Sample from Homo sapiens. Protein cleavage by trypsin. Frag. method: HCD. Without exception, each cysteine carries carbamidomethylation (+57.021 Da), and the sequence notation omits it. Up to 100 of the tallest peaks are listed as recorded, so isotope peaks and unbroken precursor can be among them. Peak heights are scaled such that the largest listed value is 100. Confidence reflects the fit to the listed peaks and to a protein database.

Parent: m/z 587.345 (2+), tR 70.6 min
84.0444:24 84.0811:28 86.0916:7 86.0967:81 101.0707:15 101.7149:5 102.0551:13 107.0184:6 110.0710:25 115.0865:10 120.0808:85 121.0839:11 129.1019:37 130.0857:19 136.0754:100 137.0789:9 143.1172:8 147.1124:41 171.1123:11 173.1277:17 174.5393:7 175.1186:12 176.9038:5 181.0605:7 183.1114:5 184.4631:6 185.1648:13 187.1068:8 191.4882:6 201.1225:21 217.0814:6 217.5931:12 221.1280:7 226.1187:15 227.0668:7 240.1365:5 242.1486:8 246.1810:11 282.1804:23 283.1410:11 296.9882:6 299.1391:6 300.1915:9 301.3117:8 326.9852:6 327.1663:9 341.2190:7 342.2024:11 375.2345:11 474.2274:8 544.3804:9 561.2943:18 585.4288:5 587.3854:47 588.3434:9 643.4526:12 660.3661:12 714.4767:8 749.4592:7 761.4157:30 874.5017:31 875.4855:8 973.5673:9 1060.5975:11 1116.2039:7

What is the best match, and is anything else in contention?
ISVLTVADTVR (99%)

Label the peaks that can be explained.
86.0967 (imm L/I), 173.1277 (a2), 175.1186 (y1), 183.1114 (b2-H2O), 201.1225 (b2), 282.1804 (b3-H2O), 300.1915 (b3), 375.2345 (y3), 561.2943 (y5), 660.3661 (y6), 761.4157 (y7), 874.5017 (y8), 973.5673 (y9), 1060.5975 (y10)

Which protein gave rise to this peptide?
VWFA and cache domain-containing protein 1 (CACHD1, Q5VU97), residues 264 to 274.

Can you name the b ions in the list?
b2 and b3.